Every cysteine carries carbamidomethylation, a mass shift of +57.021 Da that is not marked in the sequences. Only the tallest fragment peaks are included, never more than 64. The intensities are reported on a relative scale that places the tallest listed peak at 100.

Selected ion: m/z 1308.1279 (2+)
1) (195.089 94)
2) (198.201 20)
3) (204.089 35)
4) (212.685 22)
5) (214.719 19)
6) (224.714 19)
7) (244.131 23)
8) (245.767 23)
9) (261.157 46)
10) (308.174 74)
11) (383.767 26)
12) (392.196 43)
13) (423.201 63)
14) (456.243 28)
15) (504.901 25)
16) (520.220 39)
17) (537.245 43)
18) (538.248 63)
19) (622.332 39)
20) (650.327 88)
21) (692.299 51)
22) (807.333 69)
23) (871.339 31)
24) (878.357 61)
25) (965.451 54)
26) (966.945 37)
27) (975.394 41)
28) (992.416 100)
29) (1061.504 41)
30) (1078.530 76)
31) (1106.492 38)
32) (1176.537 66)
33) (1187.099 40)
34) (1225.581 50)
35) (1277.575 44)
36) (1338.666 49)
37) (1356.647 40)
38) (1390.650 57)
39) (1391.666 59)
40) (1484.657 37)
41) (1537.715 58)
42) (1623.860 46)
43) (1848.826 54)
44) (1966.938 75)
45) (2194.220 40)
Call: GHLDNISNNLFLTAINADNGEMNK - high
Modified residues: none
Chemical formula: C110H175N33O39S
Mass error: -1.3 ppm
Matched intensity: 70%
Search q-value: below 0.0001
Stretches of unproven order: G1-H2, S7-N9, A14-I15, N19-E21, N23-K24
What each peak is: 261.157 is y2, 392.196 is y3, 692.299 is y6, 807.333 is y7, 878.357 is y8, 992.416 is y9, 1176.537 is y11, 1277.575 is y12, 1390.650 is y13, 1537.715 is y14, 195.089 is b2, 308.174 is b3, 423.201 is b4, 537.245 is b5, 650.327 is b6, 965.451 is b9, 1078.530 is b10, 1225.581 is b11, 1338.666 is b12, 1623.860 is b15, 244.131 is y2-NH3, 975.394 is y9-NH3, 520.220 is b5-NH3, 1061.504 is b10-NH3, 622.332 is a6, 456.243 is internal-LDNI, 1391.666 is y13 iso1

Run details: The proteins had been digested by trypsin. Acquired with HCD fragmentation.